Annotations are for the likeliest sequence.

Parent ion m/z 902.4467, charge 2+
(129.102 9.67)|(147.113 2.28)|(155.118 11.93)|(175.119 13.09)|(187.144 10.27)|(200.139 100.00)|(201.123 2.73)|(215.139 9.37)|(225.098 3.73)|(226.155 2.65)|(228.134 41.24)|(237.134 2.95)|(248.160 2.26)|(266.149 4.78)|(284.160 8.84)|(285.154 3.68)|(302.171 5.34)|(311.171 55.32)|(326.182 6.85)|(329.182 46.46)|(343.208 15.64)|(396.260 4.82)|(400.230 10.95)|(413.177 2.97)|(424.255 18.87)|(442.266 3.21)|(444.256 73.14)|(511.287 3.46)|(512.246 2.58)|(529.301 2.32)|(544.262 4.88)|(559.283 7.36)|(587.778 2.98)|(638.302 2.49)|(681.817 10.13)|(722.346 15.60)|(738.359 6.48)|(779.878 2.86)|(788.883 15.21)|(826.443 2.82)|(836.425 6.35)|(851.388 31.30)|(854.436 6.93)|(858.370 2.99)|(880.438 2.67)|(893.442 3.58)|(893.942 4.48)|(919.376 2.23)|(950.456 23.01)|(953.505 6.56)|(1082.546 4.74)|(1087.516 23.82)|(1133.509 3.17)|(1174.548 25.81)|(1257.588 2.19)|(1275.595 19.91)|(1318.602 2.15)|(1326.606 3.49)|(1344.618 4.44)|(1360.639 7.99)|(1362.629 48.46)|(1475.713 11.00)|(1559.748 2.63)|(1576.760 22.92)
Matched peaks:
175.119,y1 +R
343.208,y3 +PA
444.256,y4 +T
559.283,y5 +D
722.346,y6 +Y
851.388,y7 +E
950.456,y8 +V
1087.516,y9 +H
544.262,y9^2
1174.548,y10 +S
587.778,y10^2
1275.595,y11 +T
638.302,y11^2
1362.629,y12 +S
681.817,y12^2
1475.713,y13 +I
738.359,y13^2
1576.760,y14 +T
788.883,y14^2
228.134,b2 +[+57.0215]-GI
329.182,b3 +T
442.266,b4 +I
529.301,b5 +S
854.436,b8 +TSH
953.505,b9 +V
1082.546,b10 +E
1360.639,b12 +YD
779.878,b14^2 +TP
326.182,y3-NH3
1257.588,y11-H2O
1344.618,y12-H2O
311.171,b3-H2O
424.255,b4-H2O
511.287,b5-H2O
836.425,b8-H2O
200.139,a2
826.443,a8
893.442,parent-H2O^2
187.144,internal IT-CO
201.123,internal IS
215.139,internal IT
225.098,internal SH
237.134,internal HV
284.160,internal TIS-H2O
302.171,internal TIS
413.177,internal STSH
893.942,parent-H2O^2 iso1
Possible peptides:
1. [+57.0215]-GITISTSHVEYDTPAR 0.65
2. other 0.35

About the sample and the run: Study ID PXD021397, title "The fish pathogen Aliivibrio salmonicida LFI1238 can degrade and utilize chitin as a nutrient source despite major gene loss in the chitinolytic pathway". Biological source: Aliivibrio salmonicida LFI1238. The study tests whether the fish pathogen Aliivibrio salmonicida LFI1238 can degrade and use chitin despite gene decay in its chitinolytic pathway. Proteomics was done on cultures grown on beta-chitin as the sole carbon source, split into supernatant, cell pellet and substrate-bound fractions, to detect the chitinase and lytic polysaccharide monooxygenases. Enzyme: trypsin. Fragmentation by HCD; spectra measured on Q Exactive.